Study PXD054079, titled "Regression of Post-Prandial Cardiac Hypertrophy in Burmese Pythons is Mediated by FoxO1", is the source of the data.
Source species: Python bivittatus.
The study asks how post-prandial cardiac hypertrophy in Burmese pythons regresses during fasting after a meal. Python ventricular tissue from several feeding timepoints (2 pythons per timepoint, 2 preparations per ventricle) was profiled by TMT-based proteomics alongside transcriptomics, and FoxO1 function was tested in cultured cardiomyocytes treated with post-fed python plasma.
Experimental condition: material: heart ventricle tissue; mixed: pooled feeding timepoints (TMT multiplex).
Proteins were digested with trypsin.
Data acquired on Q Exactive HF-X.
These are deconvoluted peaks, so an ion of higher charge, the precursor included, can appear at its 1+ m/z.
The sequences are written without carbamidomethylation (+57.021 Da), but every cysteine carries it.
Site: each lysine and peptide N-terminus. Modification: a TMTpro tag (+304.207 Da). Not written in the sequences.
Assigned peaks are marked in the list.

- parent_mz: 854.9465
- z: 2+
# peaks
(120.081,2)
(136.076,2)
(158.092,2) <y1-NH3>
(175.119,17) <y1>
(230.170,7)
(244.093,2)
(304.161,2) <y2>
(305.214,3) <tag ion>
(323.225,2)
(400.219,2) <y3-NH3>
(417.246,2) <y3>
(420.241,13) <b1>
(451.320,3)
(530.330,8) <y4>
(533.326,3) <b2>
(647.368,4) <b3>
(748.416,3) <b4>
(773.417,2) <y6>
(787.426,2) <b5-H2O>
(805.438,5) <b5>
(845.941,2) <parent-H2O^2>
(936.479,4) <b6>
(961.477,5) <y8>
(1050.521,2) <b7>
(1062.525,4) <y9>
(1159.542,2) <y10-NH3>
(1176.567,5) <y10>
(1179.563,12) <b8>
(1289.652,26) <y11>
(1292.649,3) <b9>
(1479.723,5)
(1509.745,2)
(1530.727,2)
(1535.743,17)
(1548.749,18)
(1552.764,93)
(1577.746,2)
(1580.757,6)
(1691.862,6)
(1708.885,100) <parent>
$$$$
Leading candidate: DLNTGMNEILER [high]
Molecular formula: C65[13C]7H122N18[15N]2O25S | Error: -0.1 ppm | Share of listed intensity explained: 58% | Bonds covered: 11 of 11 | Protein: Trifunctional enzyme subunit alpha, mitochondrial (HADHA, A0A9F2NGY9) | Location: 653-664 | Measured neutral mass: 1707.878 Da